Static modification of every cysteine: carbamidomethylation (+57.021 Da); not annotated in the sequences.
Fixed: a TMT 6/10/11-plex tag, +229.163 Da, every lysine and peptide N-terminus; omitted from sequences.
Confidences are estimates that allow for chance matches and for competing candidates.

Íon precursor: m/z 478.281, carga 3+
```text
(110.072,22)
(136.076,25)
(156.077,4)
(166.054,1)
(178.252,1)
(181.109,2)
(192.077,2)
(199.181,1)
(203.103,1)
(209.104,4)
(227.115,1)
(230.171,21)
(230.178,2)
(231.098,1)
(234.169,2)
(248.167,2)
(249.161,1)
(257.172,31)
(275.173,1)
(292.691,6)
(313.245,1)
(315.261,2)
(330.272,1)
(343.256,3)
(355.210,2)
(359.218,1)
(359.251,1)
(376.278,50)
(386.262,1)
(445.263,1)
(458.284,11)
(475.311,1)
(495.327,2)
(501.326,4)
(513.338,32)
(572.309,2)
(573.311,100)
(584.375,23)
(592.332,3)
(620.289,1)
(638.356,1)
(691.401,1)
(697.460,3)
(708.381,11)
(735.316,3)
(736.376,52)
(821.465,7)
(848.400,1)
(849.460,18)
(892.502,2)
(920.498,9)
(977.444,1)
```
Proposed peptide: LDDYLAHK
Assignment confidence: near certain, 99%
PTMs: only the fixed ones | Share of listed intensity explained: 90% | Backbone bonds with an ion: 7 of 7 | Protein: NADH dehydrogenase (Quinone) (Dhaf_1397, B8FNS8) | Residues: 132-139 | Observed mass: 1431.821 Da
Assignments: immonium H 110.072, immonium Y 136.076, int(AH-CO) 181.109, int(AH) 209.104, intact tag 230.171, y2^2 257.172, y3^2 292.691, a1 315.261, b1 343.256, y1-NH3 359.251, y1 376.278, b2 458.284, y2-H2O 495.327, y2 513.338, b3 573.311, y3 584.375, y4 697.460, a4 708.381, b4 736.376, a5 821.465, b5 849.460, a6 892.502, b6 920.498

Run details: In terms of species, the sample is from Desulfitobacterium hafniense DCB-2. Experimental condition: strain: DCB-2; material: cells; extract: OFF-Gel peptide fraction; fraction: 03. The protease used was trypsin. Data were collected with HCD fragmentation on Orbitrap Fusion Lumos.